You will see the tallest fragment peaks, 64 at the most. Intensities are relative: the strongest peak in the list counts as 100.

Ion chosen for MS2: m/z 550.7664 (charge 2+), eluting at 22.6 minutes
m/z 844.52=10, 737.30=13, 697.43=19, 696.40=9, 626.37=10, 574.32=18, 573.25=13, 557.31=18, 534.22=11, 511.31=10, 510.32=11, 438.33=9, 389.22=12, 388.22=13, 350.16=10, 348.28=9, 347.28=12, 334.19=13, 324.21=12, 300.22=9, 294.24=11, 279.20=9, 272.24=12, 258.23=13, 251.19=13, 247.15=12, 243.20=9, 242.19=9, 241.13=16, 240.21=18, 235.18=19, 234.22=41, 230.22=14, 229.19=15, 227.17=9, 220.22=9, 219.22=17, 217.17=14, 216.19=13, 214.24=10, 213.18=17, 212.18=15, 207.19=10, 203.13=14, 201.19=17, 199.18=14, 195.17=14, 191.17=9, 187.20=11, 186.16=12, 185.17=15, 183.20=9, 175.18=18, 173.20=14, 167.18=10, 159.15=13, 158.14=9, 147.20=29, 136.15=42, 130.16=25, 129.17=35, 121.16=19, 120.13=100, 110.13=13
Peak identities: 120.13: Imm-F, 136.15: Imm-Y, 234.22: y2, 129.17: y1-H2O, 147.20: y1, 240.21: b2-H2O, 573.25: b5-H2O, 737.30: b6-NH3, 388.22: b3-NH3, 258.23: b2, 347.28: y3, 510.32: y4, 696.40: y6
Suggested sequence: QEFADYLSK (very high, 99%)
Modified residues: none
Molecular formula: C50H73N11O17
Calculated mass: 1099.5186 Da
Organism: Apis mellifera
Termini: one end was not made by the enzyme
Stretches of unproven order: Q1-E2, A4-D5

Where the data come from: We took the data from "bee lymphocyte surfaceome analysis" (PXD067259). Taxonomy: Apis mellifera. Conditions of this sample: material: hemocytes; extract: cell-surface tryptic shaving peptides. Peptides were generated by digestion with trypsin. The peptide ions were fragmented by HCD; the mass spectrometer was Orbitrap Exploris 240. MS2 resolution: low (0.5 m/z tolerance).